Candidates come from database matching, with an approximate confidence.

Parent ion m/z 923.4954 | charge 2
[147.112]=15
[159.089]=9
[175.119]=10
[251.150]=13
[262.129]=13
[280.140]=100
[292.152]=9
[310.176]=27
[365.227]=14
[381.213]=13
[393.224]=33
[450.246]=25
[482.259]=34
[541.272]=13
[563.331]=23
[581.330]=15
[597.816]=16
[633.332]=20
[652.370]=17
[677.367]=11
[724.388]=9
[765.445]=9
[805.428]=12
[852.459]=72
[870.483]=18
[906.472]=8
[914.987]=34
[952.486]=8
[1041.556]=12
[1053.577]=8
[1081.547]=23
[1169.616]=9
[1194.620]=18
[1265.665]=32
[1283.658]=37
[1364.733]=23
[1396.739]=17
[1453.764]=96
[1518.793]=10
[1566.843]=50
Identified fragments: {"147.11": "y1+ +K", "310.18": "y2+ +Y", "381.21": "y3+ +A", "482.26": "y4+ +T", "581.33": "y5+ +V", "652.37": "y6+ +A", "765.45": "y7+ +L", "1041.56": "y9+ +FE", "1169.62": "y10+ +Q", "1283.66": "y11+ +N", "1396.74": "y12+ +L", "1453.76": "y13+ +G", "1566.84": "y14+ +L", "852.46": "y15++ +H", "280.14": "b3+ +AAH", "393.22": "b4+ +L", "450.25": "b5+ +G", "563.33": "b6+ +L", "677.37": "b7+ +N", "805.43": "b8+ +Q", "952.49": "b9+ +F", "1081.55": "b10+ +E", "541.27": "b10++", "1194.62": "b11+ +L", "597.82": "b11++", "1265.67": "b12+ +A", "633.33": "b12++", "1364.73": "b13+ +V", "262.13": "b3-H2O+", "724.39": "b14-H2O++", "1518.79": "b15-H2O+", "365.23": "a4+", "914.99": "prec-NH3++", "251.15": "int HL"}
Best match: AAHLGLNQFELAVTAYK
Assignment confidence: 99%
PTMs: none | Theoretical neutral mass: 1844.9785 Da | Intensity explained: 93% | Cleavages seen: 15 of 16 | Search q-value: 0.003 | Observed mass: 1844.976 Da | Cleavage: one end was not made by the enzyme | Stretches of unproven order: none

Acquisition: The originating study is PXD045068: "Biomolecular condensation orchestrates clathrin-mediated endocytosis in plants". Sample organism: Arabidopsis thaliana. Sample conditions: strain: PSB-D; material: cell suspension culture. Digestion: trypsin. The instrument was Q Exactive.